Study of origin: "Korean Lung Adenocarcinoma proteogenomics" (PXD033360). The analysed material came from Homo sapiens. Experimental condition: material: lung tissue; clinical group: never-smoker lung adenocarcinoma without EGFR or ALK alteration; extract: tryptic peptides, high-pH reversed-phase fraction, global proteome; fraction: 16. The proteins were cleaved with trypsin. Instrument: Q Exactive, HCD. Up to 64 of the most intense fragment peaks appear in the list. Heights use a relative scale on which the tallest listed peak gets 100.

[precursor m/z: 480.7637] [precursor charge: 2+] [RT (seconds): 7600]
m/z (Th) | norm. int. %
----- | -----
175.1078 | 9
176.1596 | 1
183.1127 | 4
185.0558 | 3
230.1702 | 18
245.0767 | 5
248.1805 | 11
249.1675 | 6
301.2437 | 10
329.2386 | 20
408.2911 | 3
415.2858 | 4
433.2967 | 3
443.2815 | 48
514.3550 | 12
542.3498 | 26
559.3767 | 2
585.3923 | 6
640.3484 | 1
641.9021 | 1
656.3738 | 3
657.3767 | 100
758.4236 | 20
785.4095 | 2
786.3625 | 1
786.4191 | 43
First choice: (+229.16)-VNVDEVG
Est. probability: 0.95
Molecular formula: C38[13C]4H70N9[15N]O15
Theoretical neutral mass: 959.5127 Da
Precursor error: +0.2 ppm
Explained intensity: 87%
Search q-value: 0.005
Measured neutral mass: 959.513 Da
Specificity: one end was not made by the enzyme
Interpreted peaks: 175.1078 = y2, 230.1702 = tag ion, 245.0767 = internal DE, 301.2437 = a1, 329.2386 = b1, 415.2858 = a2, 443.2815 = b2, 514.3550 = a3, 542.3498 = b3, 640.3484 = b4-NH3, 657.3767 = b4, 758.4236 = a5, 786.4191 = b5